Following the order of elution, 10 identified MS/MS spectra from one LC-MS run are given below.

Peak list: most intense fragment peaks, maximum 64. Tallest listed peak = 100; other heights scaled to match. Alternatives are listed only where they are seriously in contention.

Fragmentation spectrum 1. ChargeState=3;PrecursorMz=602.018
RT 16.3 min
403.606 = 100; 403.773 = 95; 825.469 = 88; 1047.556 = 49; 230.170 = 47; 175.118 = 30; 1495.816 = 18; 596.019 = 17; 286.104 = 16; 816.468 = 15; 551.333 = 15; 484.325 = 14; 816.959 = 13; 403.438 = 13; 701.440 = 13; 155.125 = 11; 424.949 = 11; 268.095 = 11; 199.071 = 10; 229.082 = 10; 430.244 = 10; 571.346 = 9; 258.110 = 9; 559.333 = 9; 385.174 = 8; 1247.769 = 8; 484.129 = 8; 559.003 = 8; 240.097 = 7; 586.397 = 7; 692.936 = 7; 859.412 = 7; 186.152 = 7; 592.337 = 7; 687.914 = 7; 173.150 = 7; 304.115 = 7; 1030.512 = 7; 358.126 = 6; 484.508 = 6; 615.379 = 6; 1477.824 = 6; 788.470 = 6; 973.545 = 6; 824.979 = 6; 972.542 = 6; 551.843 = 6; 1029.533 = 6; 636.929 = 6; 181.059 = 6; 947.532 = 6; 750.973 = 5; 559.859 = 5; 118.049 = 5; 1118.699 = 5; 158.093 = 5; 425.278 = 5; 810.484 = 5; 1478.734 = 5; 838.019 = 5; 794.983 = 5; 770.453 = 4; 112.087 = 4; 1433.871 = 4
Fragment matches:
- 175.118: y1
- 430.244: y4
- 701.440: y8^2
- 750.973: y9^2
- 838.019: y11^2
- 559.003: y11^3
- 304.115: b3
- 687.914: b8^2
- 158.093: y1-17
- 692.936: y8-17^2
- 199.071: b2-18
- 286.104: b3-18
- 385.174: b4-18
- 596.019: precursor-18^3
- 112.087: immonium R-17
- 230.170: whole tag
- 559.333: y11^3 13C
Putative peptide: (+42.01)-SSSVEQK(+229.16)K(+229.16)GPTR
Est. probability: 90%
Alternatives: -
Cleavages seen: 5 of 11 | From protein: PHD finger protein 6 (PHF6, Q8IWS0) | Measured neutral mass: 1803.032 Da

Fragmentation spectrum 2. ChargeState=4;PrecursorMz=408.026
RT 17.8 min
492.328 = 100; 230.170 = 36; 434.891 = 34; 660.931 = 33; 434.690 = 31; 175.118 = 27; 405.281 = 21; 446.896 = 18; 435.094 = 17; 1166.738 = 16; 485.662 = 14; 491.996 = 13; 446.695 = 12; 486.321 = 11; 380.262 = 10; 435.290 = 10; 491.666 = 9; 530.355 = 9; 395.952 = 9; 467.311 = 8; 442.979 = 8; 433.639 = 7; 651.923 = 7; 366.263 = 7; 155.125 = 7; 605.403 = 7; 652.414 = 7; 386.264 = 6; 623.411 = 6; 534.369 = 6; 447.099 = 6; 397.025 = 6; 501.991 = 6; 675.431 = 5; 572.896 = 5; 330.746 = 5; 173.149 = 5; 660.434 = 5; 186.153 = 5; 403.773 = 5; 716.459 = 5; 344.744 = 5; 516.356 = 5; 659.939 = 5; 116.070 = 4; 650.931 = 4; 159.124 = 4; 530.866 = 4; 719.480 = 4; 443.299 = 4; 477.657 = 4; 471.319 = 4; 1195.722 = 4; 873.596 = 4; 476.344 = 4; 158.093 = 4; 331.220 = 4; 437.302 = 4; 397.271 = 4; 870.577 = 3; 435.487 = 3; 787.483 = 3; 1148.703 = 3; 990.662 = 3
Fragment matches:
- 175.118: y1
- 870.577: y5
- 331.220: b1
- 344.744: b2^2
- 380.262: b3^2
- 405.281: b5^3
- 442.979: b6^3
- 485.662: b7^3
- 158.093: y1-17
- 719.480: b7-17^2
- 403.773: precursor-17^4
- 230.170: whole tag
Putative peptide: (+229.16)-TK(+229.16)APK(+229.16)IQR
Est. probability: 98%
Alternatives: -
Cleavages seen: 6 of 7 | Measured neutral mass: 1628.075 Da

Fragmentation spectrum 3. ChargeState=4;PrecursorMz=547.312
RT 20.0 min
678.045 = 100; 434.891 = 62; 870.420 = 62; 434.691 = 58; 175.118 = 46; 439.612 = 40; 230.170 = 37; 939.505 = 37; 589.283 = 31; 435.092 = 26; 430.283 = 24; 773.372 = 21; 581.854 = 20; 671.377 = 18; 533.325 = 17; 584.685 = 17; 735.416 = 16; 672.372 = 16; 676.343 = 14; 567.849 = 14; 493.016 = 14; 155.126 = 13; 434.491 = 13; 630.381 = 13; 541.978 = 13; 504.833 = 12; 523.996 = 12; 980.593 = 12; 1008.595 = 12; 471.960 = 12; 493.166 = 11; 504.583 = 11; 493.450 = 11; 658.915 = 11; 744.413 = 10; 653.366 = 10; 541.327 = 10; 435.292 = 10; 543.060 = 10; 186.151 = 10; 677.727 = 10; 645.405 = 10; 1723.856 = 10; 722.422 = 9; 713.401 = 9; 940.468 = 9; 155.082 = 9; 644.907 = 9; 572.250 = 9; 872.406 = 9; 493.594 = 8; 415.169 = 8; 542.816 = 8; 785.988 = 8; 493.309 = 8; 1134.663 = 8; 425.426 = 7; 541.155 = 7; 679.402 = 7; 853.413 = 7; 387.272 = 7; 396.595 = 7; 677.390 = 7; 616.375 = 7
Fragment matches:
- 175.118: y1
- 589.283: y5
- 773.372: y7
- 870.420: y8
- 396.595: b5^3
- 658.915: b6^2
- 439.612: b6^3
- 471.960: b7^3
- 533.325: b9^3
- 584.685: b11^3
- 671.377: b13^3
- 572.250: y5-17
- 542.816: precursor-18^4
- 543.060: precursor-17^4
- 415.169: PGME internal
- 230.170: whole tag
Putative peptide: (+229.16)-GK(+229.16)GEK(+229.16)EPPSPGMER
Est. probability: 90%
Alternatives: -
Cleavages seen: 6 of 13 | From protein: Ribosomal RNA processing protein 1 homolog A (RRP1, P56182) | Measured neutral mass: 2185.219 Da

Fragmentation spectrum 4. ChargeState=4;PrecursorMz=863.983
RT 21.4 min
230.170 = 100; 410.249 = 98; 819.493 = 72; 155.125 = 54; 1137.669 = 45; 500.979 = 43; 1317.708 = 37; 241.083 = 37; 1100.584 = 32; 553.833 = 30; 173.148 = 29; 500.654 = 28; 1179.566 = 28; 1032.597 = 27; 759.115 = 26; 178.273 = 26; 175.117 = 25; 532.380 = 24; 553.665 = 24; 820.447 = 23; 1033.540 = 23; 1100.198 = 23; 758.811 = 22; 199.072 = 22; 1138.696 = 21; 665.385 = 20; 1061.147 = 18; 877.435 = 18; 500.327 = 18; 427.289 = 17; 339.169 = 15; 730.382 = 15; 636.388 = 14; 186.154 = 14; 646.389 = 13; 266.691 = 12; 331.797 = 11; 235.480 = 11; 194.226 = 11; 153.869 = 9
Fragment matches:
- 175.117: y1
- 532.380: y2
- 266.691: y2^2
- 819.493: y5
- 410.249: y5^2
- 646.389: y7^2
- 1032.597: y12^2
- 1137.669: y14^2
- 877.435: b6
- 1179.566: b9
- 1317.708: b18^2
- 241.083: b2-18
- 230.170: whole tag
Putative peptide: (+42.01)-SESSSK(+229.16)SSQPLASK(+229.16)QEK(+229.16)DGTEK(+229.16)R
Est. probability: 90%
Alternatives: -
Cleavages seen: 7 of 22 | From protein: High mobility group protein HMG-I/HMG-Y (HMGA1, P17096) | Measured neutral mass: 3451.903 Da

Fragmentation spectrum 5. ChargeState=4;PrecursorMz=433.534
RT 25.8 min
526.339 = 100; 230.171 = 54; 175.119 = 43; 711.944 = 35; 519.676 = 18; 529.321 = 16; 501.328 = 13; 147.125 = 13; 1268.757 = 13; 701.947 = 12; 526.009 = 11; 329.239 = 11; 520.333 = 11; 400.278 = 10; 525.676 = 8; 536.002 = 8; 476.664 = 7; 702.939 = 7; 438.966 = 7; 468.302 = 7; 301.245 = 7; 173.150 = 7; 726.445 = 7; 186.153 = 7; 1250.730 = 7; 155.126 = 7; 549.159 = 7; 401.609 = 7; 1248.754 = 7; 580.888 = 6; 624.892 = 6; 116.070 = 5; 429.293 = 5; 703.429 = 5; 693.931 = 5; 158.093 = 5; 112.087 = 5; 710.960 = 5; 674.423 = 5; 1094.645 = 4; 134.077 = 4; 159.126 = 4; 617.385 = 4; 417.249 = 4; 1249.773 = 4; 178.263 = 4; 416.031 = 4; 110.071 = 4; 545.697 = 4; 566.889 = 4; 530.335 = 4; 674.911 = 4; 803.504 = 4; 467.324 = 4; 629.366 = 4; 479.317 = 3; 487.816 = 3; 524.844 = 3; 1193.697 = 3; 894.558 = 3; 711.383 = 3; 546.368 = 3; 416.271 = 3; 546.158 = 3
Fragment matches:
- 175.119: y1
- 417.249: y3
- 401.609: y6^3
- 701.947: y8^2
- 468.302: y8^3
- 329.239: b1
- 400.278: b2
- 529.321: b3
- 479.317: b5^2
- 438.966: b6^3
- 476.664: b7^3
- 519.676: b8^3
- 158.093: y1-17
- 301.245: a1
- 501.328: a3
- 112.087: immonium R-17
- 230.171: whole tag
Putative peptide: (+229.16)-VAEAK(+229.16)K(+229.16)IER
Est. probability: 99%
Alternatives: -
Cleavages seen: 7 of 8 | Measured neutral mass: 1730.107 Da

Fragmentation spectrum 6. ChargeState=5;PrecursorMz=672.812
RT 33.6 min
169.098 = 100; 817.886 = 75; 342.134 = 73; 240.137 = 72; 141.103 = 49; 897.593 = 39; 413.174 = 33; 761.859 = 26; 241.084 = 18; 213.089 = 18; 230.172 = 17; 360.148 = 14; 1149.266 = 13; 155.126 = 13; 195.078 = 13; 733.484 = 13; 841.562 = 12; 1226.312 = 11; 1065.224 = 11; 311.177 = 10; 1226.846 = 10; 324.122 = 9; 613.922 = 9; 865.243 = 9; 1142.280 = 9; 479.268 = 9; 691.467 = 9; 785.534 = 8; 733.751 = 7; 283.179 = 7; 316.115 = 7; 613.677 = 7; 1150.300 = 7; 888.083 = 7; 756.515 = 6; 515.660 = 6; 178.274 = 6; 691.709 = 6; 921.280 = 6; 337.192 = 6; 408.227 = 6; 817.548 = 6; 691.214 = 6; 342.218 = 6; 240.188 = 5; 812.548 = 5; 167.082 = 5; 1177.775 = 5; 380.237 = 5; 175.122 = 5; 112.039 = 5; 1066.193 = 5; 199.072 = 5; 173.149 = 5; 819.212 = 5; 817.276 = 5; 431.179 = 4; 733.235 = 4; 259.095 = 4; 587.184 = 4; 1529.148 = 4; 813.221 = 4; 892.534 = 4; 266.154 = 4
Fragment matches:
- 175.122: y1
- 1142.280: y12^2
- 761.859: y12^3
- 1177.775: y13^2
- 785.534: y13^3
- 1226.312: y14^2
- 817.886: y14^3
- 841.562: y15^3
- 865.243: y16^3
- 897.593: y17^3
- 921.280: y18^3
- 259.095: b2
- 360.148: b3
- 431.179: b4
- 241.084: b2-18
- 342.134: b3-18
- 413.174: b4-18
- 240.137: APA internal
- 266.154: PAP internal
- 311.177: APAA internal
- 337.192: PAAP internal
- 408.227: PAAPA internal
- 479.268: PAAPAA internal
- 230.172: whole tag
Putative peptide: (+42.01)-SETAPAAPAAPAPAEK(+229.16)TPIK(+229.16)K(+229.16)K(+229.16)AR
Est. probability: 90%
Alternatives: -
Cleavages seen: 11 of 23 | From protein: Histone H1.4 (H1-4, P15865) | Measured neutral mass: 3359.024 Da

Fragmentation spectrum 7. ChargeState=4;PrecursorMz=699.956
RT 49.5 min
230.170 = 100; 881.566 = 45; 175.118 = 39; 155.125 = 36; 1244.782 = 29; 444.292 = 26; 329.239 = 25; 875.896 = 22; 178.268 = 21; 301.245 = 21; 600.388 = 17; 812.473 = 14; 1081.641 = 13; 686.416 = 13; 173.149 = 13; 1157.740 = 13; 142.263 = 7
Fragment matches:
- 175.118: y1
- 444.292: y4
- 686.416: y6
- 1157.740: y8
- 329.239: b1
- 812.473: b5
- 301.245: a1
- 230.170: whole tag
Putative peptide: (+229.16)-VVQQQK(+229.16)LK(+229.16)K(+229.16)NLEVGIR
Est. probability: 90%
Alternatives: -
Cleavages seen: 6 of 15 | From protein: Leydig cell tumor 10 kDa protein homolog (C19orf53, Q9UNZ5) | Measured neutral mass: 2795.795 Da

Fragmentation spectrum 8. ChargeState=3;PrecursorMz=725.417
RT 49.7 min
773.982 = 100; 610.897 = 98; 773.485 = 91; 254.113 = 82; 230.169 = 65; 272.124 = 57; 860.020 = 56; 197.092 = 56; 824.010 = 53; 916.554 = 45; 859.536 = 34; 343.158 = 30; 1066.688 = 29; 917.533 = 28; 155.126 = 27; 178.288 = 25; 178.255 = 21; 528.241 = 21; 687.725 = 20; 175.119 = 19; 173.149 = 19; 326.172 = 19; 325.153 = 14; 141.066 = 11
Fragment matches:
- 175.119: y1
- 610.897: y6^2
- 773.485: y9^2
- 824.010: y10^2
- 859.536: y11^2
- 916.554: y12^2
- 272.124: b3
- 343.158: b4
- 528.241: b6
- 197.092: b2-18
- 254.113: b3-18
- 325.153: b4-18
- 326.172: PLD internal
- 230.169: whole tag
- 773.982: y9^2 13C
Putative peptide: (+42.01)-ATGANATPLDFPSK(+229.16)K(+229.16)R
Est. probability: 90%
Alternatives: -
Cleavages seen: 7 of 15 | Measured neutral mass: 2173.229 Da

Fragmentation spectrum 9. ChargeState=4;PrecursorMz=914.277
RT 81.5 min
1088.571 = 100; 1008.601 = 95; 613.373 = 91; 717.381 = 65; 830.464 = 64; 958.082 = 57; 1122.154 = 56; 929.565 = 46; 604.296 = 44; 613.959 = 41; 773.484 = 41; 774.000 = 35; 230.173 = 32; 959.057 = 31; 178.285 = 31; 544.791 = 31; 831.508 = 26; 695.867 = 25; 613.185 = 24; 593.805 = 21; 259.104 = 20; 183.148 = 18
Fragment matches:
- 773.484: y9^2
- 929.565: y12^2
- 1008.601: y14^2
- 1122.154: y16^2
- 604.296: b3
- 717.381: b4
- 830.464: b5
- 1088.571: b8
- 259.104: SGN internal
- 230.173: whole tag
Putative peptide: (+229.16)-MENILSGNPLLNLTGPSQPQANFK(+229.16)VK(+229.16)R
Est. probability: 90%
Alternatives: -
Cleavages seen: 8 of 26 | Measured neutral mass: 3653.079 Da

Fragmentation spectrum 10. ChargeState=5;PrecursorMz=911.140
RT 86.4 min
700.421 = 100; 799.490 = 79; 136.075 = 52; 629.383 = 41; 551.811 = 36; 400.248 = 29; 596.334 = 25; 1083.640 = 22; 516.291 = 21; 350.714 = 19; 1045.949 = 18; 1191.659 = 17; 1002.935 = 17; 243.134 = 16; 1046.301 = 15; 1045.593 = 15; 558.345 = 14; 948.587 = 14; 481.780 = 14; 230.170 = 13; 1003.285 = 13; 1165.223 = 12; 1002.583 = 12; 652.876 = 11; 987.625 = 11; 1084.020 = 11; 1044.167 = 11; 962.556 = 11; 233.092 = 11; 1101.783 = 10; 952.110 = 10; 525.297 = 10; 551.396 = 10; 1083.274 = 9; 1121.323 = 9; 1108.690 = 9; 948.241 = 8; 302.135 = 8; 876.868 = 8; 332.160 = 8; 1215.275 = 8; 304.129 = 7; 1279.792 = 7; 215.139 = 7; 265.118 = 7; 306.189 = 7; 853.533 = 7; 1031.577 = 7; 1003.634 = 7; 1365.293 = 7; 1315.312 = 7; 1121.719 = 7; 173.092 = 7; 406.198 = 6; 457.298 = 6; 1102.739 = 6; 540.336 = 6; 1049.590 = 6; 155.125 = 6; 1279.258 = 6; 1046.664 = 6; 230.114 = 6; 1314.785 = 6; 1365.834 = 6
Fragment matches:
- 1101.783: y5
- 551.396: y5^2
- 952.110: y11^2
- 987.625: y12^2
- 1044.167: y13^2
- 1108.690: y14^2
- 1165.223: y15^2
- 1314.785: y18^2
- 876.868: y18^3
- 948.241: y20^3
- 457.298: b3
- 558.345: b4
- 629.383: b5
- 700.421: b6
- 799.490: b7
- 962.556: b8
- 1049.590: b9
- 1191.659: b11
- 540.336: b4-18
- 1031.577: b9-18
- 173.092: AT internal
- 215.139: LT internal
- 230.114: GAT internal
- 243.134: LE internal
- 302.135: TAE internal
- 406.198: LEY internal
- 136.075: immonium Y
- 230.170: whole tag
Putative peptide: (+229.16)-VGATAAVYSAAILEYLTAEVLELAGNASK(+229.16)DLK(+229.16)VK(+229.16)R
Est. probability: 90%
Alternatives: -
Cleavages seen: 16 of 34 | Measured neutral mass: 4550.664 Da

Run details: Species listed for the study: Homo sapiens and Rattus norvegicus. Cleavage enzyme: Arg-C. Instrument and fragmentation method: Orbitrap Fusion Lumos, HCD.